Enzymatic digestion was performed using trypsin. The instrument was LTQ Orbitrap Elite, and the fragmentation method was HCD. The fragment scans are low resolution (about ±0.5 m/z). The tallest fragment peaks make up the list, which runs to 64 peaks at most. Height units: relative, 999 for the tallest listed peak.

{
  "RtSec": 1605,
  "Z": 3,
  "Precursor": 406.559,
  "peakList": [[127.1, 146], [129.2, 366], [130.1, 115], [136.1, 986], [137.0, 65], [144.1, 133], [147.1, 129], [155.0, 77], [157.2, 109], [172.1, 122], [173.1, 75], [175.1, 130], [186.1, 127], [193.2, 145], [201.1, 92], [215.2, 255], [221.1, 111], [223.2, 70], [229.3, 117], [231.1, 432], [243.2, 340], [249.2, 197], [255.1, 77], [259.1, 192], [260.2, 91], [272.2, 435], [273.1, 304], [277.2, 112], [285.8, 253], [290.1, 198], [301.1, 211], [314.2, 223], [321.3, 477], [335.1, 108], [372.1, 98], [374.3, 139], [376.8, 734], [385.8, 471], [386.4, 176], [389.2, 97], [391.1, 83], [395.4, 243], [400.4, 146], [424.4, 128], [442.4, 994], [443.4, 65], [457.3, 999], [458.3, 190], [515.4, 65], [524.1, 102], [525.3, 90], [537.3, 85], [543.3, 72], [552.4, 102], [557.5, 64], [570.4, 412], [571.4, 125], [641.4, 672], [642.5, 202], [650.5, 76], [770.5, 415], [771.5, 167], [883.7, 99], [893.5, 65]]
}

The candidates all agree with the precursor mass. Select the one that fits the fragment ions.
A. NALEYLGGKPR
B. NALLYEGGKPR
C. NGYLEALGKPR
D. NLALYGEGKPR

C; NGYLEALGKPR. Matched b and y ions: 11 for A, 9 for B, 19 for C and 8 for D.

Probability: 99%
Annotated peaks: 136.1 (Y immonium); 144.1 (a2); 155.0 (b2-NH3); 172.1 (b2); 175.1 (y1); 229.3 (y4^2); 255.1 (y2-NH3); 272.2 (y2); 285.8 (y5^2); 321.3 (y6^2); 335.1 (b3); 385.8 (y7^2); 400.4 (y3); 442.4 (y8^2); 457.3 (y4); 458.3 (y4 iso1); 524.1 (y9^2); 543.3 (y10-H2O^2); 552.4 (y10^2); 570.4 (y5); 571.4 (y5 iso1); 641.4 (y6); 642.5 (y6 iso1); 770.5 (y7); 771.5 (y7 iso1); 883.7 (y8)